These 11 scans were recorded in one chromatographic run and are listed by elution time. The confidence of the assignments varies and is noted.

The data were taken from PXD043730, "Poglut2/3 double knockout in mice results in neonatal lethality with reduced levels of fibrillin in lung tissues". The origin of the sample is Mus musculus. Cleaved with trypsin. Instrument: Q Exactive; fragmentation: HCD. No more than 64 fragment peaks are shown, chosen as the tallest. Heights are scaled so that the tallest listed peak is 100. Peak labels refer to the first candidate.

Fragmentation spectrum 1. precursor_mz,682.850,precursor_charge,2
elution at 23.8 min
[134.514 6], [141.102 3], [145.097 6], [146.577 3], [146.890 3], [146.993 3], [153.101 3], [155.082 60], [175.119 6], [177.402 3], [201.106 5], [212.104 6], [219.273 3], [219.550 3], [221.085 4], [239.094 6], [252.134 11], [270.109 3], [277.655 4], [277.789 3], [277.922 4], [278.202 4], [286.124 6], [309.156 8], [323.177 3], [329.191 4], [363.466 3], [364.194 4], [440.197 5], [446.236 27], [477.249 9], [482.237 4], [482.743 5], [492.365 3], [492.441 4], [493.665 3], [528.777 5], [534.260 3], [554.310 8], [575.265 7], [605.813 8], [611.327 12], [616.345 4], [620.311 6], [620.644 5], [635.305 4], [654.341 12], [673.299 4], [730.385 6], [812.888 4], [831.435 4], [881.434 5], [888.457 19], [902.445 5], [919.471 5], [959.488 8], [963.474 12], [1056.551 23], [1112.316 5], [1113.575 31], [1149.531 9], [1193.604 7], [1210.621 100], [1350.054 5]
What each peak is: [(175.119, "y1"), (446.236, "y4"), (616.345, "y6"), (730.385, "y7"), (831.435, "y8"), (888.457, "y9"), (959.488, "y10"), (1056.551, "y11"), (528.777, "y11^2"), (1113.575, "y12"), (1210.621, "y13"), (605.813, "y13^2"), (654.341, "y14^2"), (155.082, "b2"), (252.134, "b3"), (309.156, "b4"), (477.249, "b6"), (534.260, "b7"), (919.471, "b11"), (1193.604, "y13-17"), (902.445, "b11-17")]
Plausible peptides: {"GPPGPAGTNGIP[Oxidation]GTR": "moderate"}

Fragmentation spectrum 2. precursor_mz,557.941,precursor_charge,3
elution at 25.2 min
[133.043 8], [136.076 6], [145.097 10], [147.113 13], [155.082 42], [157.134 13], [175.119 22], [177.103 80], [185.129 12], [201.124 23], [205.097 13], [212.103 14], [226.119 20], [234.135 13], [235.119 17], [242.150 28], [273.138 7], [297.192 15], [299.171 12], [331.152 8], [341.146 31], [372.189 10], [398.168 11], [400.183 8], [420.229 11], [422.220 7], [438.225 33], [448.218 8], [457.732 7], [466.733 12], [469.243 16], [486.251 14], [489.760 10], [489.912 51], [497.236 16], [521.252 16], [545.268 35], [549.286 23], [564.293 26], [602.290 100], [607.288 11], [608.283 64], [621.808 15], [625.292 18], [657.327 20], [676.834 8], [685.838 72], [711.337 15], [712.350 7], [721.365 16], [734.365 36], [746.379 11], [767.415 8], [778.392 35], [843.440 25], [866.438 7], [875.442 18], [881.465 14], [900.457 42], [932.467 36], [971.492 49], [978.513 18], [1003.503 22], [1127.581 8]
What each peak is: [(175.119, "y1"), (448.218, "y4"), (545.268, "y5"), (273.138, "y5^2"), (602.290, "y6"), (843.440, "y8"), (422.220, "y8^2"), (900.457, "y9"), (971.492, "y10"), (486.251, "y10^2"), (1127.581, "y12"), (564.293, "y12^2"), (621.808, "y13^2"), (657.327, "y14^2"), (685.838, "y15^2"), (734.365, "y16^2"), (489.912, "y16^3"), (205.097, "b2"), (676.834, "y15-18^2"), (177.103, "a2"), (155.082, "internal-PG"), (226.119, "internal-PGA"), (242.150, "internal-P[Oxidation]K"), (299.171, "internal-GP[Oxidation]K"), (341.146, "internal-PGAD"), (398.168, "internal-PGADG"), (497.236, "internal-PGADGV")]
Plausible peptides: {"GFPGADGVAGP[Oxidation]KGPSGER": "moderate"}

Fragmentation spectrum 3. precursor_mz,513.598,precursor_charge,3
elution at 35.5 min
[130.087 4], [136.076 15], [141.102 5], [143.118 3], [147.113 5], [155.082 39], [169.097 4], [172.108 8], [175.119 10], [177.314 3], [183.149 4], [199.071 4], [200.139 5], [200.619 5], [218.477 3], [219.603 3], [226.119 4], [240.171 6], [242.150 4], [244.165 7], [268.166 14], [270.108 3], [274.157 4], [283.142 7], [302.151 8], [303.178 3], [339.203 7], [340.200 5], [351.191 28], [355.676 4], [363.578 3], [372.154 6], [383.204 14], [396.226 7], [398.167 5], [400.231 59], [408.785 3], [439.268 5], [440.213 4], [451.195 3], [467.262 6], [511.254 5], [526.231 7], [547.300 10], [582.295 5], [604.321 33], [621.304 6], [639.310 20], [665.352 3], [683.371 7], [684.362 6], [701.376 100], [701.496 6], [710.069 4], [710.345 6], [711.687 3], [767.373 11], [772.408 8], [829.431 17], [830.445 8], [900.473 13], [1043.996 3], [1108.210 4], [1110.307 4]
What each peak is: [(175.119, "y1"), (303.178, "y3"), (400.231, "y4"), (200.619, "y4^2"), (547.300, "y5"), (274.157, "y5^2"), (604.321, "y6"), (701.376, "y7"), (351.191, "y7^2"), (772.408, "y8"), (829.431, "y9"), (900.473, "y10"), (372.154, "b5"), (526.231, "b7"), (639.310, "b8"), (710.345, "b9"), (767.373, "b10"), (383.204, "y4-17"), (451.195, "b6-18"), (621.304, "b8-18"), (141.102, "internal-AP-28"), (155.082, "internal-PG"), (169.097, "internal-AP"), (226.119, "internal-GAP"), (242.150, "internal-GIA"), (268.166, "internal-PGI"), (283.142, "internal-GAPG"), (302.151, "internal-PGF"), (339.203, "internal-APGI"), (396.226, "internal-PGIAG"), (467.262, "internal-PGIAGA")]
Plausible peptides: {"GAN[Deamidated]GAPGIAGAPGFPGAR": "strong"}
Monoisotopic mass: 1537.7637 Da
Intensity explained: 74%
Protein: Collagen alpha-1(I) chain (Col1a1, P11087)

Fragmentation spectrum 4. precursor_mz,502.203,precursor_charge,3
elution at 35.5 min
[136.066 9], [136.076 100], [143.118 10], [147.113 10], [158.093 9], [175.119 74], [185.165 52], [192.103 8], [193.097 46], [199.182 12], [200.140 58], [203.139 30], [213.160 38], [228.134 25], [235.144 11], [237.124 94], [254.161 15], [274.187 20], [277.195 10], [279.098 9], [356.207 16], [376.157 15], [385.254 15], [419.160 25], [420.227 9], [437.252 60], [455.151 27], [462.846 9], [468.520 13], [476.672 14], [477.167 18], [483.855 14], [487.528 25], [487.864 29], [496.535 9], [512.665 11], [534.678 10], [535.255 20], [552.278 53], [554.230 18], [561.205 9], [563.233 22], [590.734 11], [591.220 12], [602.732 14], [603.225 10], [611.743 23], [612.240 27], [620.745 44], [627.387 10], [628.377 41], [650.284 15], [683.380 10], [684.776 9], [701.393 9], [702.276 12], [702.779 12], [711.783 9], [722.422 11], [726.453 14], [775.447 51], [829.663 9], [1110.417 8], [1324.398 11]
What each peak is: [(175.119, "y1"), (274.187, "y2"), (437.252, "y3"), (552.278, "y4"), (563.233, "y9^2"), (620.745, "y10^2"), (702.276, "y11^2"), (468.520, "y11^3"), (158.093, "y1-17"), (420.227, "y3-17"), (535.255, "y4-17"), (554.230, "y9-18^2"), (611.743, "y10-18^2"), (237.124, "a2"), (279.098, "internal-YD"), (136.076, "imm Y"), (612.240, "y10-18^2 M+1"), (702.779, "y11^2 M+1")]
Plausible peptides: {"TYDSYLGDDYVR + a calcium ion in place of two protons (+37.947 Da) (site open)": "strong"}
Protein: Serotransferrin (TF, Q29443)

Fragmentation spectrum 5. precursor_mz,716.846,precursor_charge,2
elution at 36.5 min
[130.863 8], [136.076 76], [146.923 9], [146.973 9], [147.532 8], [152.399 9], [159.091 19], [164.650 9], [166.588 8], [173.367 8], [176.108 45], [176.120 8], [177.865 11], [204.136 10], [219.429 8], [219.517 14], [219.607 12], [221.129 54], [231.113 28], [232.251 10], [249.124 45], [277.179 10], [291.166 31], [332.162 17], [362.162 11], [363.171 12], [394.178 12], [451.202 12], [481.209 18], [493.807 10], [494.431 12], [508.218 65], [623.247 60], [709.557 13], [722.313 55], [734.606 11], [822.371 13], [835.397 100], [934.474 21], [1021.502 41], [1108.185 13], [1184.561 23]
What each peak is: none
Plausible peptides: no confident match

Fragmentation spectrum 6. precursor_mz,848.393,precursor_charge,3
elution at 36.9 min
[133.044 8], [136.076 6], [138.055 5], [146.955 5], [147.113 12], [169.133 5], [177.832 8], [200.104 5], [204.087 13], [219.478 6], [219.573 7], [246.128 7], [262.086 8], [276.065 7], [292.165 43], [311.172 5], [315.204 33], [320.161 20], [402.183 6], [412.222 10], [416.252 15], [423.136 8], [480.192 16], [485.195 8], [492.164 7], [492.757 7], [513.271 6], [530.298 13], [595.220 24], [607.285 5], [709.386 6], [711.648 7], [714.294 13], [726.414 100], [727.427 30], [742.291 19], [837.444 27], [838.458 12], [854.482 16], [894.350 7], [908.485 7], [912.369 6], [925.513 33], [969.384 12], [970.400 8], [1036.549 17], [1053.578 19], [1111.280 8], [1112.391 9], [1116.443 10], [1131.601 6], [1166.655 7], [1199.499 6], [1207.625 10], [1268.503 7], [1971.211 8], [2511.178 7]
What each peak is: [(147.113, "y1"), (315.204, "y3"), (416.252, "y4"), (530.298, "y5"), (726.414, "y7"), (854.482, "y8"), (925.513, "y9"), (1053.578, "y10"), (1166.655, "y11"), (320.161, "b2"), (480.192, "b3"), (595.220, "b4"), (742.291, "b5"), (1116.443, "b9"), (513.271, "y5-17"), (709.386, "y7-17"), (837.444, "y8-17"), (908.485, "y9-17"), (1036.549, "y10-17"), (912.369, "b7-18"), (969.384, "b8-18"), (292.165, "a2"), (714.294, "a5"), (200.104, "internal-QA"), (262.086, "internal-TC[Carbamidomethyl]"), (276.065, "internal-C[Carbamidomethyl]D"), (311.172, "internal-PVN"), (402.183, "internal-C[Carbamidomethyl]IQ"), (412.222, "internal-PVNT"), (423.136, "internal-C[Carbamidomethyl]DF"), (133.044, "imm C(cam)"), (136.076, "imm Y")]
Plausible peptides: {"[Carbamidomethyl]-VYC[Carbamidomethyl]DFSTGETC[Carbamidomethyl]IQAQPVNTPAK": "moderate"}

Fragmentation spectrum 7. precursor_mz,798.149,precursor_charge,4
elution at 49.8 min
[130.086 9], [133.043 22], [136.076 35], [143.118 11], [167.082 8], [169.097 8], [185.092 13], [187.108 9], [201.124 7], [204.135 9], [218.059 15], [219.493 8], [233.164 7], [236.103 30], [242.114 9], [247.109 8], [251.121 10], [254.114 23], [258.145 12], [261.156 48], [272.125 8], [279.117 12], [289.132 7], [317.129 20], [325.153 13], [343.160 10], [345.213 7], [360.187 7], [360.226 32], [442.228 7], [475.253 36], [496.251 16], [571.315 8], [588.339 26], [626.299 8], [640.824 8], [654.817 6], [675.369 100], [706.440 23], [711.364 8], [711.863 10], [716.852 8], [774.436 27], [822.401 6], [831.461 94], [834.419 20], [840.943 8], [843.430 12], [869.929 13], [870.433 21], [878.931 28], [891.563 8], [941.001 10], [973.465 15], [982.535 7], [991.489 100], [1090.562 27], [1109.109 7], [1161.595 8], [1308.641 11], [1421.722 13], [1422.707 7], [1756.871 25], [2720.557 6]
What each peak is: [(204.135, "y2"), (261.156, "y3"), (360.226, "y4"), (475.253, "y5"), (588.339, "y6"), (675.369, "y7"), (774.436, "y8"), (831.461, "y9"), (991.489, "y10"), (496.251, "y10^2"), (1090.562, "y11"), (1161.595, "y12"), (716.852, "y15^2"), (279.117, "b2"), (1308.641, "b11"), (654.817, "b11^2"), (1421.722, "b12"), (711.364, "b12^2"), (843.430, "b14^2"), (1756.871, "b15"), (878.931, "b15^2"), (130.086, "y1-17"), (187.108, "y2-17"), (571.315, "y6-17"), (973.465, "y10-18"), (834.419, "b14-18^2"), (869.929, "b15-18^2"), (870.433, "b15-17^2"), (251.121, "a2"), (167.082, "internal-PS-18"), (169.097, "internal-AP"), (185.092, "internal-PS"), (201.124, "internal-SL"), (218.059, "internal-C[Carbamidomethyl]G"), (254.114, "internal-PSS-18"), (258.145, "internal-SAV"), (272.125, "internal-PSS"), (317.129, "internal-VC[Carbamidomethyl]G"), (343.160, "internal-APSS"), (442.228, "internal-PSSAV"), (133.043, "imm C(cam)"), (136.076, "imm Y"), (711.863, "b12^2 M+1")]
Plausible peptides: {"MFKGPDKDIEFIYTAPSSAVC[Carbamidomethyl]GVSLDVGGK selected as M+1": "very strong"}
Monoisotopic mass: 3187.5570 Da
Intensity explained: 82%
Protein: Metalloproteinase inhibitor 2 (Timp2, P25785)

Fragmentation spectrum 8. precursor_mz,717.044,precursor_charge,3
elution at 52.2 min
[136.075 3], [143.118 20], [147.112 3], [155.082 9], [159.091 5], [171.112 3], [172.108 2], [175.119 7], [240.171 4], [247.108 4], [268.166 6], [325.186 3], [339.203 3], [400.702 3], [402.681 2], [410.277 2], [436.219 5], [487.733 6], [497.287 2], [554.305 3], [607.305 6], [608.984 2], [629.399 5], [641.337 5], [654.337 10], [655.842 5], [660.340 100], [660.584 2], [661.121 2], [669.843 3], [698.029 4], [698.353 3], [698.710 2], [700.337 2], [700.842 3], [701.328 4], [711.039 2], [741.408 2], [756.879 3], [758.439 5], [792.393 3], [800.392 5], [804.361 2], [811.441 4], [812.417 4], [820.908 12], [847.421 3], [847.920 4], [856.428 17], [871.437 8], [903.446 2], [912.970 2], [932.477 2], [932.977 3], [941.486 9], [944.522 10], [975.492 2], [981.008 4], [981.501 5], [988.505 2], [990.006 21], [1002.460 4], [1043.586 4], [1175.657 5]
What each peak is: [(175.119, "y1"), (497.287, "y5"), (554.305, "y6"), (641.337, "y7"), (811.441, "y9"), (1175.657, "y13"), (700.337, "y15^2"), (756.879, "y16^2"), (792.393, "y17^2"), (820.908, "y18^2"), (856.428, "y19^2"), (912.970, "y20^2"), (941.486, "y21^2"), (990.006, "y22^2"), (660.340, "y22^3"), (171.112, "b2"), (268.166, "b3"), (325.186, "b4"), (847.421, "y19-18^2"), (847.920, "y19-17^2"), (932.477, "y21-18^2"), (981.008, "y22-18^2"), (981.501, "y22-17^2"), (143.118, "a2"), (240.171, "a3"), (711.039, "parent-18^3"), (339.203, "internal-PGIA"), (700.842, "y15^2 M+1"), (932.977, "y21-18^2 M+1")]
Plausible peptides: {"GLPGIAGALGEPGPLGISGPPGAR with a calcium ion in place of two protons (+37.947 Da); the site is not settled": "strong"}
Protein: Collagen alpha-2(I) chain (Col1a2, Q01149)

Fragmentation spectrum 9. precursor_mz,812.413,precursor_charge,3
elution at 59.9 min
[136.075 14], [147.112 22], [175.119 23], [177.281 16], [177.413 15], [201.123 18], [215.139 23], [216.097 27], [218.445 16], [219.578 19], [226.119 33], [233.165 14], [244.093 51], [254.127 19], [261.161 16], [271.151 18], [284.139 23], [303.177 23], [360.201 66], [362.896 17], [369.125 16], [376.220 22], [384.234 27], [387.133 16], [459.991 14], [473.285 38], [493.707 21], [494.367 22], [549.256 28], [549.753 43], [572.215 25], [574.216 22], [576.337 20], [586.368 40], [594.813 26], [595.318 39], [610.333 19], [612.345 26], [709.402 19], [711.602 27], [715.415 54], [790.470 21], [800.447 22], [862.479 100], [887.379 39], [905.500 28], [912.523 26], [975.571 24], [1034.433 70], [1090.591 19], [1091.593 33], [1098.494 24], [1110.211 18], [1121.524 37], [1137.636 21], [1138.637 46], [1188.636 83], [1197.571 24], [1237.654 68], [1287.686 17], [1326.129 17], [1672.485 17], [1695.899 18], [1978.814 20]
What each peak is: [(147.112, "y1"), (376.220, "y3"), (576.337, "y5"), (790.470, "y7"), (905.500, "y8"), (1091.593, "y9"), (1188.636, "y10"), (594.813, "y10^2"), (1287.686, "y11"), (887.379, "b7"), (1034.433, "b8"), (595.318, "y10^2 M+1")]
Plausible peptides: {"M[Oxidation]HITLC[Carbamidomethyl]DFIVPWDTLSITQK selected as M+1": "strong"}
Monoisotopic mass: 2433.2072 Da
Intensity explained: 23%
Protein: Metalloproteinase inhibitor 2 (Timp2, P25785)

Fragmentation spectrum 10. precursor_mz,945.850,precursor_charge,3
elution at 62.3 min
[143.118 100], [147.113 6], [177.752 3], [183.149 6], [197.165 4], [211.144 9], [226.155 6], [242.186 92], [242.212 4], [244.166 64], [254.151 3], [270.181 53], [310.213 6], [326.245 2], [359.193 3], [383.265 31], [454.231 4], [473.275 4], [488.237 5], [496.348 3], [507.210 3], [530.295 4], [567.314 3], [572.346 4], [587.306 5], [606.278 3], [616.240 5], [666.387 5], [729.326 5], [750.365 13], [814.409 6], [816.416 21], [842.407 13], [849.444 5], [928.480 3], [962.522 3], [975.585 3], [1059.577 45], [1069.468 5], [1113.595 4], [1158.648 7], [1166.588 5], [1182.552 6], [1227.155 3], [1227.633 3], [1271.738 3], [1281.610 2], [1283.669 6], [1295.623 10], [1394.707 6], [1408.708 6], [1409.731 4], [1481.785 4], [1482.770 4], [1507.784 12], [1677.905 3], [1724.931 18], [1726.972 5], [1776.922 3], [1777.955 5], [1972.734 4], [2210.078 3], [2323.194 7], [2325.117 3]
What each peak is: [(147.113, "y1"), (244.166, "y2"), (359.193, "y3"), (488.237, "y4"), (587.306, "y5"), (750.365, "y6"), (849.444, "y7"), (962.522, "y8"), (1059.577, "y9"), (530.295, "y9^2"), (1158.648, "y10"), (1271.738, "y11"), (1724.931, "y15"), (1227.155, "y21^2"), (1283.669, "y22^2"), (270.181, "b2"), (383.265, "b3"), (496.348, "b4"), (1677.905, "b14"), (1776.922, "b15"), (226.155, "y2-18"), (2323.194, "y20-17"), (143.118, "a1"), (242.186, "a2"), (183.149, "internal-PL-28"), (211.144, "internal-PL"), (310.213, "internal-LVP"), (326.245, "internal-VLL"), (454.231, "internal-PLNE"), (473.275, "internal-PLVY"), (507.210, "internal-YVED"), (567.314, "internal-PLNEL"), (572.346, "internal-PLVYV"), (666.387, "internal-PLNELV")]
Plausible peptides: {"[Carbamidomethyl]-IVLLDESFHPLNELVPLVYVEDPK": "moderate"}

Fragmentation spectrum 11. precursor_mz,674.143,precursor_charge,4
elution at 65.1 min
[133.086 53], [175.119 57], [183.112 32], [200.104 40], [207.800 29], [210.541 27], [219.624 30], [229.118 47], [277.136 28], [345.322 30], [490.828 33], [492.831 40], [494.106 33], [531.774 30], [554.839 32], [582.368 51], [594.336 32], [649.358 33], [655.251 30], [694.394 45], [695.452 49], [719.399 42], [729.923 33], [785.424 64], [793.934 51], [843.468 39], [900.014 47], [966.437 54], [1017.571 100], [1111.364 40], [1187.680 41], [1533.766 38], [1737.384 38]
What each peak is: [(175.119, "y1"), (719.399, "y6"), (1017.571, "y9"), (1187.680, "y11"), (594.336, "y11^2"), (793.934, "y15^2"), (843.468, "y16^2"), (900.014, "y17^2"), (582.368, "b6"), (695.452, "b7"), (649.358, "y12-18^2"), (785.424, "y15-17^2"), (200.104, "internal-AQ"), (229.118, "internal-VE")]
Plausible peptides: {"QVLALGLAQLVEAAQGLGQLSETVKR selected as M+1": "strong"}
Monoisotopic mass: 2691.5283 Da
Intensity explained: 51%
Protein: Soluble scavenger receptor cysteine-rich domain-containing protein SSC5D (Ssc5d, Q8BV57)